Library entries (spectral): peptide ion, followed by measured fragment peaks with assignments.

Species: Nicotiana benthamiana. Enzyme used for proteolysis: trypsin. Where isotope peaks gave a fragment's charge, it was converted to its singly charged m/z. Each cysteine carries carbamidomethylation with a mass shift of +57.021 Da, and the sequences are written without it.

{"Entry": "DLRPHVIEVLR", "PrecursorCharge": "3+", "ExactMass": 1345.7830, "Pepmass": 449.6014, "mz": [110.071, 120.081, 129.102, 130.086, 136.075, 143.118, 144.081, 147.113, 155.081, 171.113, 175.119, 185.165, 201.123, 213.087, 214.155, 226.119, 228.134, 229.118, 234.123, 260.197, 271.176, 286.139, 288.203, 331.234, 353.218, 356.192, 371.229, 387.271, 399.223, 402.271, 403.229, 469.276, 483.255, 500.282, 501.338, 516.313, 522.303, 586.368, 591.336, 613.366, 615.381, 619.330, 629.397, 637.327, 672.440, 699.450, 710.383, 718.399, 728.393, 728.467, 796.503, 880.488, 880.557], "relInt": [1, 4, 2, 1, 1, 100, 1, 3, 1, 42, 7, 1, 16, 1, 3, 1, 2, 3, 2, 1, 2, 54, 72, 2, 3, 3, 8, 2, 2, 4, 2, 2, 4, 85, 5, 7, 2, 2, 6, 22, 13, 14, 8, 3, 1, 1, 1, 4, 57, 25, 3, 2, 1], "ann": ["H immonium", "", "", "", "", "", "", "", "", "", "y1", "", "a2", "", "", "", "", "b2", "", "", "y2-NH3", "", "y2", "", "", "", "", "y3", "", "", "", "", "", "", "", "y4", "", "", "a5", "", "", "b5", "y5", "", "", "", "", "b6", "", "y6", "", "", ""]}
Confidence: 99%

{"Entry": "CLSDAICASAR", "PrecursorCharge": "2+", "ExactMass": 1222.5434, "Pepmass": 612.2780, "mz": [102.055, 120.081, 129.102, 130.086, 133.043, 136.075, 147.113, 155.118, 157.061, 159.077, 161.038, 173.128, 175.087, 175.119, 183.113, 185.092, 187.108, 200.139, 201.105, 201.123, 202.082, 213.087, 228.116, 229.100, 246.127, 274.103, 274.121, 300.135, 315.129, 333.188, 344.126, 361.154, 387.198, 404.225, 444.220, 458.170, 459.152, 476.180, 519.223, 529.209, 547.219, 564.255, 567.312, 603.345, 607.282, 677.339, 689.359, 748.376, 750.414, 760.392, 791.347, 809.358, 863.401, 890.412, 906.409, 928.509, 932.421, 950.434, 1063.517, 1159.527, 1187.518, 1205.537, 1223.554, 1223.689], "relInt": [2, 2, 5, 1, 10, 2, 2, 6, 1, 1, 2, 8, 1, 8, 5, 1, 1, 2, 2, 4, 1, 1, 1, 5, 71, 1, 19, 3, 1, 4, 1, 8, 2, 5, 7, 2, 1, 3, 1, 2, 5, 26, 1, 3, 12, 19, 1, 23, 1, 2, 4, 3, 22, 7, 14, 1, 4, 100, 6, 1, 3, 7, 6, 25], "ann": ["", "", "", "", "a1", "", "", "", "", "internal AS", "", "internal LS-CO", "", "y1", "internal LS-H2O", "", "", "", "", "internal LS", "", "", "", "", "a2", "internal SDA", "b2", "", "", "y3", "", "b3", "y4-NH3", "y4", "", "b4-H2O", "", "b4", "a5", "b5-H2O", "b5", "y5", "", "", "", "y6", "", "y7", "", "", "", "", "y8", "", "", "", "y9-H2O", "y9", "y10", "", "", "", "parent", ""]}
Confidence: 99%

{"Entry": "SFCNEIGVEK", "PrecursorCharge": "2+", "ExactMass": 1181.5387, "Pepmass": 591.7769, "mz": [110.071, 112.076, 120.081, 129.102, 130.086, 133.043, 136.076, 140.070, 147.113, 157.097, 162.091, 173.128, 175.119, 181.108, 185.165, 192.077, 201.123, 207.113, 209.103, 235.108, 240.134, 258.144, 262.153, 268.129, 275.081, 276.155, 288.203, 322.188, 329.157, 395.139, 404.123, 432.245, 545.330, 574.808, 583.322, 674.371, 708.393, 743.442, 747.441, 748.473, 777.410, 788.415, 804.391, 808.464, 832.429, 862.463, 870.542, 882.398, 921.435, 930.430, 931.427, 948.445, 975.547, 981.504, 1111.602, 1183.653, 1275.779, 1404.821, 1488.841, 1505.868, 1598.893, 1616.903, 1626.891, 1633.927], "relInt": [4, 22, 25, 13, 8, 27, 16, 20, 15, 10, 4, 4, 8, 4, 4, 6, 4, 100, 26, 14, 6, 9, 4, 7, 5, 11, 4, 7, 4, 4, 7, 26, 18, 4, 3, 12, 4, 5, 7, 6, 5, 33, 6, 4, 4, 18, 4, 4, 4, 6, 7, 78, 27, 4, 12, 35, 12, 17, 5, 54, 13, 27, 8, 39], "ann": ["", "", "F immonium", "y1-H2O", "y1-NH3", "C(cam) immonium", "", "", "y1", "internal GV", "", "", "", "", "", "", "", "a2", "", "b2", "", "y2-H2O", "", "", "internal CN", "y2", "", "", "", "b3", "internal CNE", "y4", "y5", "", "", "y6", "", "", "", "", "", "y7", "", "", "", "", "", "", "", "y8-H2O", "y8-NH3", "y8", "", "", "", "", "", "", "", "", "", "", "", ""]}
Confidence: 99%

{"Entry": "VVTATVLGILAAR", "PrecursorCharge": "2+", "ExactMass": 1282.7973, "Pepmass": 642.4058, "mz": [101.071, 102.055, 120.081, 129.102, 136.076, 145.097, 147.113, 171.149, 173.092, 175.119, 183.149, 197.128, 199.144, 199.180, 201.123, 207.113, 211.144, 213.160, 214.154, 235.107, 242.150, 256.129, 260.197, 274.140, 282.181, 300.192, 304.130, 317.193, 324.226, 353.218, 355.198, 430.277, 439.255, 454.266, 472.277, 472.349, 501.340, 534.326, 543.361, 553.334, 585.434, 600.382, 614.424, 645.347, 686.464, 698.515, 713.466, 732.378, 795.425, 812.534, 814.523, 845.462, 908.506, 913.582, 960.488, 984.618, 1043.636, 1048.621, 1067.660, 1073.573, 1085.667, 1166.726, 1186.656, 1266.768], "relInt": [8, 11, 21, 11, 10, 5, 16, 62, 5, 12, 67, 13, 38, 7, 11, 32, 55, 7, 11, 11, 7, 8, 8, 5, 11, 14, 6, 9, 8, 13, 17, 11, 21, 17, 7, 6, 7, 12, 11, 10, 6, 90, 5, 18, 8, 6, 90, 41, 5, 50, 5, 35, 6, 70, 56, 32, 14, 15, 9, 95, 100, 6, 24, 31], "ann": ["", "", "", "", "", "internal TA-CO", "", "a2", "internal TA", "y1", "", "", "b2", "", "internal VT", "", "", "internal VL", "", "", "", "internal TAT-H2O", "", "internal TAT", "b3-H2O", "b3", "", "y3", "", "b4-H2O", "", "y4", "", "b5-H2O", "b5", "", "", "y11-H2O++", "y5", "b6-H2O", "", "y6", "", "", "", "", "y7", "", "", "y8", "", "", "", "y9", "", "y10", "", "", "y11-H2O", "", "y11", "y12-H2O", "", ""]}
Confidence: 99%

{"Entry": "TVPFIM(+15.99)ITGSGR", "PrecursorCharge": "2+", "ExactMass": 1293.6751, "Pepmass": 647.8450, "mz": [101.071, 120.081, 129.102, 136.076, 147.113, 173.128, 175.118, 201.123, 215.139, 217.133, 245.128, 261.126, 277.117, 358.212, 376.194, 477.241, 505.248, 590.326, 618.331, 673.362, 737.360, 786.445, 850.444, 933.513, 997.513, 1030.566, 1094.565], "relInt": [1, 3, 2, 1, 1, 20, 1, 5, 1, 9, 13, 1, 1, 4, 3, 7, 4, 7, 2, 5, 11, 5, 15, 2, 8, 18, 100], "ann": ["", "F immonium", "", "", "", "a2", "y1", "b2", "internal IT", "internal PF-CO", "internal PF", "internal IM(+15.99)", "", "internal PFI", "y4", "y5", "internal PFIM(+15.99)", "y6", "internal PFIM(+15.99)I", "y7-CH4SO", "y7", "y8-CH4SO", "y8", "y9-CH4SO", "y9", "y10-CH4SO", "y10"]}
Confidence: 99%

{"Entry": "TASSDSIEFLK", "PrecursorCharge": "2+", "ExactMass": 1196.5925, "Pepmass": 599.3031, "mz": [101.071, 102.055, 120.081, 127.087, 129.066, 129.102, 130.086, 136.076, 143.118, 145.097, 147.076, 147.113, 159.076, 169.061, 173.092, 173.128, 175.071, 175.119, 185.165, 186.087, 199.180, 201.123, 207.113, 227.175, 242.113, 258.145, 260.124, 260.197, 272.088, 290.098, 371.229, 407.265, 428.260, 474.267, 476.230, 486.273, 536.307, 575.333, 589.294, 615.382, 619.256, 649.391, 728.466, 736.424, 748.326, 766.322, 791.453, 840.435, 841.549, 851.450, 879.404, 920.471, 938.482, 964.436, 984.521, 989.491, 996.523, 1007.503, 1025.513, 1078.538, 1096.550, 1179.585, 1197.547, 1609.706], "relInt": [10, 3, 9, 2, 5, 10, 5, 5, 2, 95, 3, 12, 3, 3, 56, 8, 4, 8, 2, 2, 7, 6, 5, 5, 3, 4, 6, 7, 4, 2, 5, 10, 3, 4, 4, 2, 11, 3, 2, 14, 2, 7, 4, 19, 4, 4, 4, 5, 5, 22, 2, 4, 26, 5, 2, 4, 5, 8, 100, 3, 7, 8, 52, 14], "ann": ["", "E immonium", "F immonium", "", "", "y1-H2O", "y1-NH3", "", "", "a2", "internal SS-CO", "y1", "internal AS", "", "b2", "internal SI-CO", "internal SS", "", "", "", "", "internal SI", "", "", "b3-H2O", "", "b3", "y2", "internal SSD-H2O", "internal SSD", "", "y3", "", "", "", "", "y4", "", "", "", "", "y5", "", "y6", "", "", "", "", "", "y7", "", "y8-H2O", "y8", "", "", "", "", "y9-H2O", "y9", "y10-H2O", "y10", "", "", ""]}
Confidence: 99%